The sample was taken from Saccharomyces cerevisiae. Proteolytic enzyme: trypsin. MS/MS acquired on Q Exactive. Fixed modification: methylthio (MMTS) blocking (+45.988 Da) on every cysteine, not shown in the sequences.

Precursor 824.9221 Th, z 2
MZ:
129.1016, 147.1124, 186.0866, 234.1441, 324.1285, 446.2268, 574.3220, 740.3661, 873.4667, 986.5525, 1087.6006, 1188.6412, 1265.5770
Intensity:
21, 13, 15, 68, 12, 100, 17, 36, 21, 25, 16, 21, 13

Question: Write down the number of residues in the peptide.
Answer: A total of 16 residues.

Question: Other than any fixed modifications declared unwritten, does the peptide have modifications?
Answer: Reportable modification: yes; deamidation on N14.

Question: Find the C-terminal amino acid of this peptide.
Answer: K = lysine.

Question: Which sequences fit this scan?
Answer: ANSSTTTLDAIKPN[Deamidated]SK (confidence 0.99)

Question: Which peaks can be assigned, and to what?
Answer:
ion	m/z
y1-H2O	129.1016
y1	147.1124
b2	186.0866
y2	234.1441
y4	446.2268
y5	574.3220
y8	873.4667
y9	986.5525
y10	1087.6006
y11	1188.6412

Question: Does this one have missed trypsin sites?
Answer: No.

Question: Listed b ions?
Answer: b2.